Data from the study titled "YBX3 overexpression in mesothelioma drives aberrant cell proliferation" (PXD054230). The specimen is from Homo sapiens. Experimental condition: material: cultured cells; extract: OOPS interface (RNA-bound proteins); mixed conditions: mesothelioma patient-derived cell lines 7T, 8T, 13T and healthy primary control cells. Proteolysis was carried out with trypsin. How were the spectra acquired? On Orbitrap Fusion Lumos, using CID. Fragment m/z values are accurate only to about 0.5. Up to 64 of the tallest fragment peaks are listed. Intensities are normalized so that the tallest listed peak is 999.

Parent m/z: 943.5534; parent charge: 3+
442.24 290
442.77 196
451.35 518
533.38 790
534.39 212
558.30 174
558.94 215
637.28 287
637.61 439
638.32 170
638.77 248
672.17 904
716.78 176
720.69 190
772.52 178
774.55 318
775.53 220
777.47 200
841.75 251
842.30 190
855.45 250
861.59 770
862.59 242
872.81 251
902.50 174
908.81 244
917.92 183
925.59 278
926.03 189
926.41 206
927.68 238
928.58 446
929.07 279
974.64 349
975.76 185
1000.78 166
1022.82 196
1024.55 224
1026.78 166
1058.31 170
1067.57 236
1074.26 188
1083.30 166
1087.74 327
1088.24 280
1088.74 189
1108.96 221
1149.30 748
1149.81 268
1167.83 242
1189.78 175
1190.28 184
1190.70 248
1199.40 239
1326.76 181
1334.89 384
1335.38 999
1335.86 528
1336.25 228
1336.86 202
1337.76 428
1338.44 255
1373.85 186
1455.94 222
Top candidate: [TMTpro]-EVPLSALTNILSAQLISHWK[TMTpro] [90%]
Modifications: a TMTpro tag on the N-terminus and a TMTpro tag on K20 | Formula: C118[13C]14H216N28[15N]4O35 | Monoisotopic mass: 2827.6457 Da | Precursor mass error: -2.6 ppm | Bonds covered: 9 of 19 | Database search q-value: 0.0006 | Protein: Plasminogen activator inhibitor 1 (SERPINE1, P05121) | Location: 267-286 | Taxon: Homo sapiens | Precursor neutral mass: 2827.638 Da
Peak identities: y1 = 451.35; b2 = 533.38; b2 M+1 = 534.39; y2 = 637.61; b10²⁺ = 672.17; y3 = 774.55; y4 = 861.59; y4 M+1 = 862.59; y5 = 974.64; y5 M+1 = 975.76; y6 = 1087.74; y9 = 1373.85; b11 = 1455.94